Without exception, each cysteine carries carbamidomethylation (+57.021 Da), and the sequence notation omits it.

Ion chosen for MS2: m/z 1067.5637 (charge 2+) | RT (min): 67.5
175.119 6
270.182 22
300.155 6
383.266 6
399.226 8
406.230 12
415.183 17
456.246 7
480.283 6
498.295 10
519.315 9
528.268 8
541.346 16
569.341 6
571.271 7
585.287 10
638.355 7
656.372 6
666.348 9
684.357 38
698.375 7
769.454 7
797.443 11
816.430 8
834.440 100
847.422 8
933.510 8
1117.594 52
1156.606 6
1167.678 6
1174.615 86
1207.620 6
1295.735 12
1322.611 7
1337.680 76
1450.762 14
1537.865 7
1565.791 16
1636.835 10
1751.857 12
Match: VGILDADIYGPSVPSMLGTTK
Certainty: very high
Close rivals: n/a
Mods: none
Chemical formula: C95H156N22O31S
Error: +4.7 ppm
Share of listed intensity explained: 82%
Backbone bonds with an ion: 12 of 20
Protein: Iron-sulfur cluster carrier protein (apbC, A0A6L9JHI3)
Location: 140-160
Interpreted peaks: 270.182 b3, 300.155 LDA internal, 383.266 b4, 399.226 GILD internal, 406.230 y4, 415.183 LDAD internal, 480.283 b5-H2O, 498.295 b5, 519.315 y5, 656.372 a7, 666.348 b7-H2O, 684.357 b7, 769.454 a8, 797.443 b8, 816.430 y8-H2O, 834.440 y8, 933.510 y9, 1117.594 y11, 1156.606 y12-H2O, 1174.615 y12, 1337.680 y13, 1450.762 y14, 1565.791 y15, 1636.835 y16, 1751.857 y17

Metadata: Sample species: Photorhabdus laumondii. The peptides come from proteins digested with trypsin. Tandem mass spectra were obtained on Q Exactive.